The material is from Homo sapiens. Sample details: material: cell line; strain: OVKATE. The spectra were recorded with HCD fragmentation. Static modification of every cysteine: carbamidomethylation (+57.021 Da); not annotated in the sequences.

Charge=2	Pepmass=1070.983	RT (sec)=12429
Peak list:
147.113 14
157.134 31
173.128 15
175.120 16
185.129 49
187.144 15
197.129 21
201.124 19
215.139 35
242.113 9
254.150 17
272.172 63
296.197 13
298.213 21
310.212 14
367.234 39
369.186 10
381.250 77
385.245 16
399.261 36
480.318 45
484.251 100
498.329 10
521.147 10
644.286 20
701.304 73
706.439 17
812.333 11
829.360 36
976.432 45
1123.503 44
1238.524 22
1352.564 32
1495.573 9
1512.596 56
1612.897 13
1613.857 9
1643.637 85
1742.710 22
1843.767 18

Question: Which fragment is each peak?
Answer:
- 272.172: y2+
- 484.251: y4+
- 644.286: y5+
- 701.304: y6+
- 829.360: y7+
- 976.432: y8+
- 1123.503: y9+
- 1238.524: y10+
- 1352.564: y11+
- 1512.596: y12+
- 1643.637: y13+
- 1742.710: y14+
- 1843.767: y15+
- 185.129: b2+
- 298.213: b3+
- 399.261: b4+
- 498.329: b5+
- 369.186: y3-H2O+
- 812.333: y7-NH3+
- 1495.573: y12-NH3+
- 381.250: b4-H2O+
- 480.318: b5-H2O+
- 157.134: a2+
- 173.128: internal-TV-CO
- 187.144: internal-IT-CO
- 197.129: internal-IT-H2O
- 201.124: internal-TV
- 215.139: internal-IT
- 521.147: internal-MCND

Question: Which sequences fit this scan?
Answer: ALITVMCNDFFQGCPDRP
Posterior probability: 0.99
Other possibilities: none close

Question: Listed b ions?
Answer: b2, b3, b4 and b5.